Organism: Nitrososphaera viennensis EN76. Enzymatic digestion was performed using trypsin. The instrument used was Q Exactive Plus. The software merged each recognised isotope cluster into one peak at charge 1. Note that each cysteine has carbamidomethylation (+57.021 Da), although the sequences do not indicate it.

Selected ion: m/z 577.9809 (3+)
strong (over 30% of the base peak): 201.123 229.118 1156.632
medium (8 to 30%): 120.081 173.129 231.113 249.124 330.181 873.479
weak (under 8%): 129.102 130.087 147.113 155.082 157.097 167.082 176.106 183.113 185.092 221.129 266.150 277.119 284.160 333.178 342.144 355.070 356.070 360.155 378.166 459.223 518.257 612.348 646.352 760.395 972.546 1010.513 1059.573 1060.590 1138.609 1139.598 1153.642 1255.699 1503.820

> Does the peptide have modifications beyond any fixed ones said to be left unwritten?
No, none.

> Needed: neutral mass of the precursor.
Multiplying (m/z − 1.00728) by 3 gives a neutral mass of 1730.921 Da.

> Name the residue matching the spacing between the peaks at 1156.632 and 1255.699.
Gap 99.067: valine (V), residue mass 99.068.

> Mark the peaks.
y_1 (147.113), y_3 (333.178), y_5 (518.257), y_6 (646.352), y_8 (873.479), y_10 (1059.573), y_11 (1156.632), y_12 (1255.699), y_14 (1503.820), b_2 (229.118), b_7 (760.395), b_9 (972.546), y_1-H2O (129.102), y_1-NH3 (130.087), y_11-NH3 (1139.598), b_4-H2O (459.223), a_2 (201.123), int PS-CO (157.097), int PS-H2O (167.082), int PS (185.092), int FT-CO (221.129), int FT-H2O (231.113), int FT (249.124), int VPS-H2O (266.150), int EF (277.119), int VPS (284.160), int EFT-H2O (360.155), int EFT (378.166), imm F (120.081)

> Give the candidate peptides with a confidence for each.
VEFTVPSVLNKGQGEK
Conf.: 99%

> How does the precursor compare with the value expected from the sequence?
Referenced to the computed m/z of 577.9807, the error is +0.3 ppm.

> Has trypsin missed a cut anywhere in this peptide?
No cut occurred after K11, so the count is 1.